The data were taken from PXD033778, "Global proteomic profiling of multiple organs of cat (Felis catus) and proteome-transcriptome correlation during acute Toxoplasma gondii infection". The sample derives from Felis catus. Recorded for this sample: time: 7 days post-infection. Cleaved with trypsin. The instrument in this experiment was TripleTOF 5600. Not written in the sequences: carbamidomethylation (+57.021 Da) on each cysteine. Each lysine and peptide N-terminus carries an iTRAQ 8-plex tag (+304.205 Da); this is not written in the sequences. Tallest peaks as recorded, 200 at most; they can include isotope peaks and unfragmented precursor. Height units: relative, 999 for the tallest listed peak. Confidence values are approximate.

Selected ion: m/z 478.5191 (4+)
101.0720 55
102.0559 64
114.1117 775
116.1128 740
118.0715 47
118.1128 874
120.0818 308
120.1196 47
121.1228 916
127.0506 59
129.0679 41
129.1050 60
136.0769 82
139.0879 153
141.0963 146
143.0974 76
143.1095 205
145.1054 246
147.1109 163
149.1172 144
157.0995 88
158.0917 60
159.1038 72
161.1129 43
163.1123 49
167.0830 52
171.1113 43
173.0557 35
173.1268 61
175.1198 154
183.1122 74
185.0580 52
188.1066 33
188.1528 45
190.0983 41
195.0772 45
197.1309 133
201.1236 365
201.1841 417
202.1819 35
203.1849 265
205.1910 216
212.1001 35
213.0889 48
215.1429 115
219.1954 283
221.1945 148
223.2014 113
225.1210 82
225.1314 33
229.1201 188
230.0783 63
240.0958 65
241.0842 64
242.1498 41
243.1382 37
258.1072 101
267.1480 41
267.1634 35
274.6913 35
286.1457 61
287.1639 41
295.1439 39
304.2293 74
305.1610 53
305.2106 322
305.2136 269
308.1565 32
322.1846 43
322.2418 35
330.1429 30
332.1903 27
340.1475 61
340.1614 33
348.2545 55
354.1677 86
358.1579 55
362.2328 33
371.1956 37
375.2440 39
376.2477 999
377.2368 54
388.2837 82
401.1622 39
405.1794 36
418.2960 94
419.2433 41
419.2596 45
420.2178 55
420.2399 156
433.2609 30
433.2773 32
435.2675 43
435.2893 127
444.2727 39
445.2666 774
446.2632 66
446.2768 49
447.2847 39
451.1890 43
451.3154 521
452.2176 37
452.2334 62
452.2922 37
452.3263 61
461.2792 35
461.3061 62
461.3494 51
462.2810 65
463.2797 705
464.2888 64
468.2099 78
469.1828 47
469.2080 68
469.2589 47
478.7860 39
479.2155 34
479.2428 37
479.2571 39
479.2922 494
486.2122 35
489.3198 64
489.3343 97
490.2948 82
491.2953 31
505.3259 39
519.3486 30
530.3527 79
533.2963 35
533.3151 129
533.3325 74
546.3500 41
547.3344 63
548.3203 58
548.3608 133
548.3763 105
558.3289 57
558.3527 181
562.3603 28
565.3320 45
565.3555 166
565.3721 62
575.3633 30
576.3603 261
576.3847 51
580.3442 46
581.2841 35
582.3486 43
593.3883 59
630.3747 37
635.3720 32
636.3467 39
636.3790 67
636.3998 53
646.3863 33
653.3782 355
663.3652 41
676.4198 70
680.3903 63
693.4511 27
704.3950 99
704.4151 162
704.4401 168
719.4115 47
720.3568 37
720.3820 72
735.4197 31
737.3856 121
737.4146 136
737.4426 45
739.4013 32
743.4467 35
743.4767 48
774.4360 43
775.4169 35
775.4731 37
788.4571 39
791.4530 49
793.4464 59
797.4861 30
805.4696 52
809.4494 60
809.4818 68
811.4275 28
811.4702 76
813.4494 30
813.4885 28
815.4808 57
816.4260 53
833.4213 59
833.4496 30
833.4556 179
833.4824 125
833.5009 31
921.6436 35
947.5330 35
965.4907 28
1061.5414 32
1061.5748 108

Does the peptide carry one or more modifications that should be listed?
No reportable modification.

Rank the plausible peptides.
{"ASLQELDLGDNK": 0.99}

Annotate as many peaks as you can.
102.0559 = immonium E | 114.1117 = tag reporter | 116.1128 = tag reporter | 118.1128 = tag reporter | 120.1196 = tag reporter | 121.1228 = tag reporter | 305.2106 = whole tag | 340.1475 = ELD-H2O internal | 348.2545 = a1 | 358.1579 = ELD internal | 376.2477 = b1 | 401.1622 = DLGD internal | 435.2893 = a2 | 445.2666 = b2-H2O | 451.3154 = y1 | 463.2797 = b2 | 548.3763 = a3 | 558.3527 = b3-H2O | 565.3555 = y2 | 576.3603 = b3 | 663.3652 = y3-NH3 | 680.3903 = y3 | 704.4151 = b4 | 720.3820 = y4-NH3 | 737.4146 = y4 | 805.4696 = a5 | 816.4260 = b5-NH3 | 833.4556 = b5 | 1061.5748 = b7